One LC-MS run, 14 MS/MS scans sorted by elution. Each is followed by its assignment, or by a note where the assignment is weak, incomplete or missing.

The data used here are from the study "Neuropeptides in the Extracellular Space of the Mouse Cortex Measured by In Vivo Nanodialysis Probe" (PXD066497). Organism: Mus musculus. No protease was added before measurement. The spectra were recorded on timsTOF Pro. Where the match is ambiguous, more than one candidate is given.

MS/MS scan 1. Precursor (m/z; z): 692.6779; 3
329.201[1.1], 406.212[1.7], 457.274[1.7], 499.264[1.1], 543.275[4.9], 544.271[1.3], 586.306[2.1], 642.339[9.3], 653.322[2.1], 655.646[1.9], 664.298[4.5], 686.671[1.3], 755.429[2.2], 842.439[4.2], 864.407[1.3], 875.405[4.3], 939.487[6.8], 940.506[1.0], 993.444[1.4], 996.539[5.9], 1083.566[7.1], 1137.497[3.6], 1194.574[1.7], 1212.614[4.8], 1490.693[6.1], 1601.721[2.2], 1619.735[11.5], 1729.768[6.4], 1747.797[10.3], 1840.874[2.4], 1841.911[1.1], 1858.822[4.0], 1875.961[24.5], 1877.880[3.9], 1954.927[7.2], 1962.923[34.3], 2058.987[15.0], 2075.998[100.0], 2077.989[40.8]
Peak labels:
457.274,b4
543.275,y4
642.339,y5
686.671,precursor-18^3
755.429,y6
864.407,b7
993.444,b8
996.539,y9
1083.566,y10
1137.497,b10
1212.614,y11
1490.693,y13
1601.721,y14-18
1619.735,y14
1729.768,y15-18
1747.797,y15
1962.923,y17
2075.998,precursor
Hits: {"ISKQEYDESGPSIVHRKC": "99%"}
Mods: none; Observed mass: 2075.012 Da

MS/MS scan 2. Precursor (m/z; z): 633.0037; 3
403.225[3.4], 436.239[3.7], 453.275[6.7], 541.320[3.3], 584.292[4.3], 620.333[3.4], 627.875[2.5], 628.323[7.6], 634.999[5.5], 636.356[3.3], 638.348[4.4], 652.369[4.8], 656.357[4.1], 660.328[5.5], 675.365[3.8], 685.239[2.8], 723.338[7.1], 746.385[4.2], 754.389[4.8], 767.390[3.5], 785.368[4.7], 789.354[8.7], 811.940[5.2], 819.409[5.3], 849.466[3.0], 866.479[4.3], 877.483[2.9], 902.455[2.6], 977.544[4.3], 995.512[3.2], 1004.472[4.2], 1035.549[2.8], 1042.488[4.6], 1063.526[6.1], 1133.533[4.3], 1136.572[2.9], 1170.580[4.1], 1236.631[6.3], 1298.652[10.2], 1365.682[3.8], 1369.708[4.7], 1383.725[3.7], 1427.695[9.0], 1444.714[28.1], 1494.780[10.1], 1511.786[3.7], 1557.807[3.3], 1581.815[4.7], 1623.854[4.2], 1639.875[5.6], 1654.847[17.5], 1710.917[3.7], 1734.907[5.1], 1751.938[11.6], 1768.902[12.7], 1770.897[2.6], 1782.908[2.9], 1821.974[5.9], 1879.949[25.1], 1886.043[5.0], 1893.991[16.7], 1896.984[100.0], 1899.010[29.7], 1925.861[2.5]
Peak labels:
403.225,y4
453.275,b4
620.333,b6-17
652.369,int. PLPSKE
656.357,int. PSKETI
660.328,y6
811.940,b14^2
819.409,y15-17^2
877.483,b8-17
902.455,y8
977.544,b9-18
1427.695,y13-17
1444.714,y13
1494.780,b13
1557.807,y14
1654.847,y15
1768.902,y16
1821.974,b16
Hits: {"KNPLPSKETIEQEKQAG": "99%"}
Mods: none; Protein: Thymosin beta-4 (Tmsb4x, P20065); Position in protein: 32-48; Observed mass: 1895.989 Da

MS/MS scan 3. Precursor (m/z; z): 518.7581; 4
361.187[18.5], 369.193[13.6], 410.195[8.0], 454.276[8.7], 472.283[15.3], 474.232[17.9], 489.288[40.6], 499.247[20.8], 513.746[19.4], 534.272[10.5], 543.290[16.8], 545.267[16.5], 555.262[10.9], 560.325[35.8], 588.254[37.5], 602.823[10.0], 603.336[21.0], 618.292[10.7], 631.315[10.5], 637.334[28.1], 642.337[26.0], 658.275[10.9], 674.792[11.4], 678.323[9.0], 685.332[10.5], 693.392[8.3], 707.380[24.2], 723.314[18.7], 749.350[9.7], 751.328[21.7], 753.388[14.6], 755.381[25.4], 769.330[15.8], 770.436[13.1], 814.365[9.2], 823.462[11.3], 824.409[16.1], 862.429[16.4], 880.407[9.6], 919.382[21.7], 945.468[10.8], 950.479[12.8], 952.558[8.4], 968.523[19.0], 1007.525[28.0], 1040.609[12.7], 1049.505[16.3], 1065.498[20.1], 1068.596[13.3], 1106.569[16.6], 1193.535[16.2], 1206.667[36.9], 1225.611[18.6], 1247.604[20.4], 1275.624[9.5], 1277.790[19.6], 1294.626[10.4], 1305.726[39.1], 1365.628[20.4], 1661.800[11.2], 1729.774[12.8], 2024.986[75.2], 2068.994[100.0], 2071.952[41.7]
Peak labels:
489.288,y3
560.325,y4
588.254,b5
674.792,b12-17^2
751.328,b6
950.479,y8
1007.525,b8
1065.498,y9
1365.628,b12
Hits: {"ERCAQYKKDGADFAKWR": "90%"}
Mods: none; Observed mass: 2071.003 Da

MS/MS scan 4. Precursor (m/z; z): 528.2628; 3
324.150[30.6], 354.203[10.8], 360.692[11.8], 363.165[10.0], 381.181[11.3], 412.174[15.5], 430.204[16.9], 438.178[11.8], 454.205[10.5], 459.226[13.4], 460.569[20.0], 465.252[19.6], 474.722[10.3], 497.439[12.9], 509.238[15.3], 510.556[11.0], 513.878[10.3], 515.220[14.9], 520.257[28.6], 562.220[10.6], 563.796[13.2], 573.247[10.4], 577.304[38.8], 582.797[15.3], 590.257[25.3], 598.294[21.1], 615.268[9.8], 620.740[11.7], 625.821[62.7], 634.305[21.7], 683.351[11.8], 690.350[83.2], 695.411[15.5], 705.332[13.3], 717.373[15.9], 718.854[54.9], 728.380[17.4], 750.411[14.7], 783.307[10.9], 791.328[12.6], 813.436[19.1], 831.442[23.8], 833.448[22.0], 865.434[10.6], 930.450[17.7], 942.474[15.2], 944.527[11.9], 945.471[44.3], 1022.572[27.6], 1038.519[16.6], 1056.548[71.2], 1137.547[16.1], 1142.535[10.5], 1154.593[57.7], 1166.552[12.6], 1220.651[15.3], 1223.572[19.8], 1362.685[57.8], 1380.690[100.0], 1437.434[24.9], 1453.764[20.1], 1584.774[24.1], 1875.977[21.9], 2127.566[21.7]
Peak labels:
459.226,b4
509.238,y5-18
520.257,b9-17^2
577.304,b10^2
590.257,b5
625.821,b11^2
690.350,b12^2
718.854,b13^2
813.436,b7-18
831.442,b7
865.434,y8
1056.548,b9
1362.685,b12-17
Hits: {"SKENMKLPQPPEGQ": "99%"}
Mods: none; Observed mass: 1581.767 Da

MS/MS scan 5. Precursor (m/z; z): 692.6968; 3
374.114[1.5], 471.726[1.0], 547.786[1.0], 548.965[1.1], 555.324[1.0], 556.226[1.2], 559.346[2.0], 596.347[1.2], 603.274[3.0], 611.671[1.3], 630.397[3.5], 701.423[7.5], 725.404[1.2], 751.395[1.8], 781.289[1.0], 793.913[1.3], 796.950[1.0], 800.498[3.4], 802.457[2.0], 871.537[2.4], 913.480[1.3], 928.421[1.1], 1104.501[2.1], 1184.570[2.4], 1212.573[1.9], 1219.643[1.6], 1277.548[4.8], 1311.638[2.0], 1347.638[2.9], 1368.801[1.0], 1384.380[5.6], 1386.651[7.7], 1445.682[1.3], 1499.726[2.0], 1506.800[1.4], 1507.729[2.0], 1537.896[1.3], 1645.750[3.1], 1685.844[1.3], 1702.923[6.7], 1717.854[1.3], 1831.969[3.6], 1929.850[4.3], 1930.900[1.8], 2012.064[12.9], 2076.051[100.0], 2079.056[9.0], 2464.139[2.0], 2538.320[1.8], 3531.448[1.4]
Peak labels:
374.114,b3
556.226,b5-18
559.346,y5
603.274,b10^2
630.397,y6
701.423,y7
800.498,y8
871.537,y9
1212.573,b11-64
1499.726,b14-18
Hits: {"DEETVRKAM(ox)EAVAAQGKVK": "90%"}
Mods: oxidation on M9; Protein: Phosphoglycerate mutase 1 (Pgam1, Q9DBJ1); Position in protein: 235-253; Observed mass: 2075.069 Da

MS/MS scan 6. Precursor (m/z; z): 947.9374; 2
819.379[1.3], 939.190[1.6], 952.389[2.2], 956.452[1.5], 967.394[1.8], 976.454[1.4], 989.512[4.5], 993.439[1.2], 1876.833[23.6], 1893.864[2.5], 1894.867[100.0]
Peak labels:
819.379,y14^2
1894.867,precursor
Hits: {"QEYDESGPSIVHRKCF": "60%"}
Observed mass: 1893.860 Da

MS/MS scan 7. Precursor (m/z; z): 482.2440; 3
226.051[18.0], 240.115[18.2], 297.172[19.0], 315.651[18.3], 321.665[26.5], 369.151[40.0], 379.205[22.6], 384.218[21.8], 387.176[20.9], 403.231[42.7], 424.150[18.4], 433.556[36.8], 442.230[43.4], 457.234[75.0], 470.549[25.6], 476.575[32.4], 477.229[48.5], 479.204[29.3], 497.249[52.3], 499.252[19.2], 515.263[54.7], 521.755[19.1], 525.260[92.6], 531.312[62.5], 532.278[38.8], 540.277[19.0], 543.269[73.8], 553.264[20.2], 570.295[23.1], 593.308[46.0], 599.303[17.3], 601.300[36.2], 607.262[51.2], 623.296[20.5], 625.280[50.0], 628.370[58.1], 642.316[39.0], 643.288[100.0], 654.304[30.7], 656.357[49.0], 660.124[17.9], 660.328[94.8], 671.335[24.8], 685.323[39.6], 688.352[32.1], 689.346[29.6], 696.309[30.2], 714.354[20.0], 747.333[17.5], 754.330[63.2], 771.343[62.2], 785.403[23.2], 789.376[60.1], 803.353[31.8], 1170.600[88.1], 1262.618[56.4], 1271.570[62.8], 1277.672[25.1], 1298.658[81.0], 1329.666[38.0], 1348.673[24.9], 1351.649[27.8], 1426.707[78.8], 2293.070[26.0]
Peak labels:
321.665,y6-18^2
403.231,y4
442.230,b4
457.234,b8^2
476.575,precursor-17^3
521.755,b9^2
525.260,b5-18
532.278,y5
543.269,b5
628.370,a6
642.316,y6-18
656.357,b6
660.328,y6
785.403,b7
789.376,y7
1170.600,b10
1298.658,b11
1329.666,y12-18
Hits: {"PSKETIEQEKQAG": "99%"}
Mods: none; Protein: Thymosin beta-4 (Tmsb4x, P20065); Position in protein: 36-48; Observed mass: 1443.710 Da

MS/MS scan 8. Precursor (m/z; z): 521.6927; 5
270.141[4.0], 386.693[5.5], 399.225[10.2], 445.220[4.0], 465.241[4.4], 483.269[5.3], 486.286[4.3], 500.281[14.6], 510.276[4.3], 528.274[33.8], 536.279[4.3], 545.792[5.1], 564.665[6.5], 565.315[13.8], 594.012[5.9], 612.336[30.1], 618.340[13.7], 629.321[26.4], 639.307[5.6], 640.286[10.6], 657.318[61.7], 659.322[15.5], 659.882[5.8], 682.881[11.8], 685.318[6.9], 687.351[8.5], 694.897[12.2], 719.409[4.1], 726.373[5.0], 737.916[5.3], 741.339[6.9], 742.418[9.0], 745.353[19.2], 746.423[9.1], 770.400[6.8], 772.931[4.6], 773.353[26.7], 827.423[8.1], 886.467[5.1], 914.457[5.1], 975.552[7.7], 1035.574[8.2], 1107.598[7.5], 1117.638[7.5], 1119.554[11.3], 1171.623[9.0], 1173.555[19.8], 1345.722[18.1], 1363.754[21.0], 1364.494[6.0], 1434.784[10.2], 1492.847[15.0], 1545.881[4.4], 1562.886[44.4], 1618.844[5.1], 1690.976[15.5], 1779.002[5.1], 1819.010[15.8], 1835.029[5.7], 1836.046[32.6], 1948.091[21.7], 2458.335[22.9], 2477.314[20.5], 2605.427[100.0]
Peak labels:
500.281,a4
528.274,b4
612.336,b11-18^2
629.321,a5
639.307,b5-18
640.286,b5-17
657.318,b5
737.916,y13-17^2
746.423,y13^2
770.400,b6
827.423,b7
914.457,b8
1363.754,y12
1562.886,y14
1690.976,y15
1835.029,y17
2458.335,b22
Hits: {"RIEEELGSKAKFAGRSFRNPLAK": "90%"}
Mods: none; Protein: Alpha-enolase (Eno1, P17182); Position in protein: 412-434; Observed mass: 2603.427 Da

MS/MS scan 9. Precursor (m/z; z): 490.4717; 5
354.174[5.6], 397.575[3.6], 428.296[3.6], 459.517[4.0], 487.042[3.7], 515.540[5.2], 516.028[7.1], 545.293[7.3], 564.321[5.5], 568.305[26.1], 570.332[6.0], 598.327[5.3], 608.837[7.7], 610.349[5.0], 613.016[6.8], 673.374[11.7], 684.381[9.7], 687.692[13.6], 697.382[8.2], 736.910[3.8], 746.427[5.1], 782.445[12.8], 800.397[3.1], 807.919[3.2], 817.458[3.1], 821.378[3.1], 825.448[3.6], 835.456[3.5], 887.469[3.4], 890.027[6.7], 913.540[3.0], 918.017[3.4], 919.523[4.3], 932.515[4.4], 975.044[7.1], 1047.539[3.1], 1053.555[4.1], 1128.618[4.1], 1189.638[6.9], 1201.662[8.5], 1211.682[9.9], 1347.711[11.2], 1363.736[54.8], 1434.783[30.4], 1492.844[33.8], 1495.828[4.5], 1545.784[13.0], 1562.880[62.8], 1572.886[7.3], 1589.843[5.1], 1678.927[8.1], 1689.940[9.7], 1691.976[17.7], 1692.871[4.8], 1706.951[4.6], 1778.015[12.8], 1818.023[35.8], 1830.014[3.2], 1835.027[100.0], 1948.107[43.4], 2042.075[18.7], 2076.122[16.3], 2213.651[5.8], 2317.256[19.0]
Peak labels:
564.321,y10-18^2
608.837,y11^2
673.374,y12-18^2
746.427,y13^2
918.017,y17^2
932.515,y8
1128.618,y10-17
1363.736,y12
1562.880,y14
1778.015,y16
1818.023,y17-17
1835.027,y17
1948.107,y18
2317.256,y21-18
Hits: {"IEEELGSKAKFAGRSFRNPLAK": "90%"}
Mods: none; Protein: Alpha-enolase (Eno1, P17182); Position in protein: 413-434; Observed mass: 2447.322 Da

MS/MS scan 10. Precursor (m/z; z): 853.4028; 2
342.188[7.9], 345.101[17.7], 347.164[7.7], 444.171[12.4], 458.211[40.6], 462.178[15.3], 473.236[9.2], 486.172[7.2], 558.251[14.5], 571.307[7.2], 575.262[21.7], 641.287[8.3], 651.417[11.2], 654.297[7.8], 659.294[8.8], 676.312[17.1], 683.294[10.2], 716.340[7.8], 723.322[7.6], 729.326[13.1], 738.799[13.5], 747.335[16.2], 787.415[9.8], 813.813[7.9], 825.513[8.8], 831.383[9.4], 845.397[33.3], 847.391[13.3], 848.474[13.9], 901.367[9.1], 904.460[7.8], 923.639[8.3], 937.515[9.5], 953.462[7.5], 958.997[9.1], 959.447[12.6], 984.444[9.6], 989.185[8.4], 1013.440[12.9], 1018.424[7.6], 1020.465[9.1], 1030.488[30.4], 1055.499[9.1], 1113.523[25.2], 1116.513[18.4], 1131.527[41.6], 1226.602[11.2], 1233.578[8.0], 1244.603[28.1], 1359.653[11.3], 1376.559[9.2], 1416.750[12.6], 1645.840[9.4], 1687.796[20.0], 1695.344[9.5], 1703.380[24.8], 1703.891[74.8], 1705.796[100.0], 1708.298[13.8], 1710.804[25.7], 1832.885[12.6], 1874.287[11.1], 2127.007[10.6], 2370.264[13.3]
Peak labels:
345.101,int. DGGD
444.171,y5-18
462.178,y5
473.236,b4
575.262,y6
676.312,y7
729.326,y8-18
738.799,y14-17^2
747.335,y14^2
845.397,b7
959.447,b8
1013.440,b9-17
1030.488,b9
1113.523,b10-18
1131.527,b10
1226.602,b11-18
1233.578,y12
1244.603,b11
1359.653,b12
1705.796,precursor
Hits: {"IVEMKDENATLDGGDV": "99%"}
Mods: none; Protein: N(G),N(G)-dimethylarginine dimethylaminohydrolase 1 (Ddah1, Q9CWS0); Position in protein: 116-131; Observed mass: 1704.791 Da

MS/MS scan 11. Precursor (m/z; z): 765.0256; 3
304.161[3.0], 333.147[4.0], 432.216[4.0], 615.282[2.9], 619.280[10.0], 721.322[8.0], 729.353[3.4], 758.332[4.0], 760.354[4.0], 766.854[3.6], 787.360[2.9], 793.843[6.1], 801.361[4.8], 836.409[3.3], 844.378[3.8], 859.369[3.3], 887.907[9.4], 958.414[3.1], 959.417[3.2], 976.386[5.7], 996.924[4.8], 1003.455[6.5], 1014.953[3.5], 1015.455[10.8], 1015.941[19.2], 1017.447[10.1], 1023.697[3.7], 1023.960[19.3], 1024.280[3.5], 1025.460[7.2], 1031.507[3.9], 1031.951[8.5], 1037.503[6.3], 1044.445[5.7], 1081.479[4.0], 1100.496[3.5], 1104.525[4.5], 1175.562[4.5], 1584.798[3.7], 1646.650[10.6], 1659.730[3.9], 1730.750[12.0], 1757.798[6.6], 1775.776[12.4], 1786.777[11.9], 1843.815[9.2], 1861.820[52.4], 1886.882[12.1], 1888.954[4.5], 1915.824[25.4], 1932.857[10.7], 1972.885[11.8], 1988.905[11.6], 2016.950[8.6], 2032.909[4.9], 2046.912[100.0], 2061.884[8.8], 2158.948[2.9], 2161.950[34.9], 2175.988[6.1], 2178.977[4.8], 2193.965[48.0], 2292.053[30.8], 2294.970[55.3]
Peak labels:
304.161,b3
432.216,b4
619.280,y6
887.907,y17^2
958.414,y9-18
959.417,y9-18 13C
1014.953,y20-18^2
1015.455,y20-17^2
1023.960,y20^2
1081.479,b21^2
1100.496,b11-18
1104.525,y10
1175.562,y11
1757.798,b17-18
1843.815,y18-18
1861.820,y18
1972.885,y19-17
2032.909,b20
2046.912,y20
2161.950,b21
2175.988,y21-18
2193.965,y21
Hits: {"VFGQSGAGNNWAKGHYTEGAEL": "90%"}
Mods: none; Observed mass: 2292.055 Da

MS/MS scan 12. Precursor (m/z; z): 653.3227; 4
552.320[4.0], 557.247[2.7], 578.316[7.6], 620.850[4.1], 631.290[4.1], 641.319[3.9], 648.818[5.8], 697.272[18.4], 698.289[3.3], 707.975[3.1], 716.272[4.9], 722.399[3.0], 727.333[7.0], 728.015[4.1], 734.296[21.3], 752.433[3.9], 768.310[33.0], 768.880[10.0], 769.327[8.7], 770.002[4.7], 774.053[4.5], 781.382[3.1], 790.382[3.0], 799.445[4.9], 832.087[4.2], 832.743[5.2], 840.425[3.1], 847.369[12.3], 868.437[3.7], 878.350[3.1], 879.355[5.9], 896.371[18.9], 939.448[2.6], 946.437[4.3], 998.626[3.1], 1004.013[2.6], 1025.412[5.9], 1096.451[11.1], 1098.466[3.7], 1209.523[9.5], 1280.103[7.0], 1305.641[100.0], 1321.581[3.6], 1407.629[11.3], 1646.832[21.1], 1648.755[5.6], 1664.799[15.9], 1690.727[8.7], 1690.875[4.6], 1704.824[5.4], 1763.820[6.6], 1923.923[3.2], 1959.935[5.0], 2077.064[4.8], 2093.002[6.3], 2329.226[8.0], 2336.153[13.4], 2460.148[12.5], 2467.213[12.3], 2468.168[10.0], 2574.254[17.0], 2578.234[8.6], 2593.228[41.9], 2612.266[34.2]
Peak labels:
648.818,precursor-18^4
697.272,y5
716.272,b6-18
734.296,b6
768.310,y6
768.880,y13^2
847.369,b7
878.350,y7-18
879.355,y7-17
896.371,y7
946.437,b8
1025.412,y8
1096.451,y9
1209.523,y10
1646.832,y14-18
1664.799,y14
2093.002,y18
2336.153,y20
2460.148,b21-17
2467.213,y21
Hits: {"(ac)-TMDKSELVQKAKLAEQAERYDD": "99%"}
Mods: acetylation on the N-terminus; Protein: 14-3-3 protein beta/alpha (Ywhab, Q9CQV8); Position in protein: 2-23; Observed mass: 2609.262 Da

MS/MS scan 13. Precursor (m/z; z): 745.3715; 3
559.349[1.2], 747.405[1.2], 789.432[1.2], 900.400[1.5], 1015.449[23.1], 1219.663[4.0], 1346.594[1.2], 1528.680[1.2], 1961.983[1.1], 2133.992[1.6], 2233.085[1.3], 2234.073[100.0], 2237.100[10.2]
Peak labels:
559.349,y5
789.432,y7
900.400,b8
1015.449,b9
1219.663,y11
1346.594,b12
1528.680,b14-18
2234.073,precursor
Hits: {"DRRPSANCDPYAVTEAIVRT": "90%"}
Mods: none; Observed mass: 2233.093 Da

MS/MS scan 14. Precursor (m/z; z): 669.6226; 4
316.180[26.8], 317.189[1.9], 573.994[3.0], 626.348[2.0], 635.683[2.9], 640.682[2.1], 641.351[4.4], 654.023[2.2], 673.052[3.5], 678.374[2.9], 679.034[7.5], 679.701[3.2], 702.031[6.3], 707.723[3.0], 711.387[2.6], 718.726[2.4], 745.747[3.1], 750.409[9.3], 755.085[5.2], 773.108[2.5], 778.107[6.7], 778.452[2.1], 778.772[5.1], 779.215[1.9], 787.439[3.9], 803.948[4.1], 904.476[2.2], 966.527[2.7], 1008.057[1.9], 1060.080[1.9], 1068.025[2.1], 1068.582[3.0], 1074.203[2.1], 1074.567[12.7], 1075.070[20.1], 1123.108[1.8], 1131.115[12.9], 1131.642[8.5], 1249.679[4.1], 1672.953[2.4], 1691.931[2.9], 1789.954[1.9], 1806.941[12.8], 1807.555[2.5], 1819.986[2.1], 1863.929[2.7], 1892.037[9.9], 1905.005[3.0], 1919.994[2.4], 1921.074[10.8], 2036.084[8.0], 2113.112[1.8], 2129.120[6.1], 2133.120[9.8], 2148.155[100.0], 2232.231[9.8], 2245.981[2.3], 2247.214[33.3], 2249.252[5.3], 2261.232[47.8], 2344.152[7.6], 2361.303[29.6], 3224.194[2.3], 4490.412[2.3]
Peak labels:
316.180,y3
640.682,b16^3
678.374,b17^3
787.439,b20^3
966.527,y9-18
1008.057,b17-18^2
1060.080,y19^2
1074.567,b18^2
1075.070,b18^2 13C
1131.115,b19^2
1249.679,b10
1691.931,b14
1789.954,b15-17
1806.941,b15
2148.155,b18
2232.231,y20
2261.232,b19
Hits: {"MRRLPPQQIEKNLSDLIDLVPSL": "90%"}
Mods: none; Observed mass: 2674.461 Da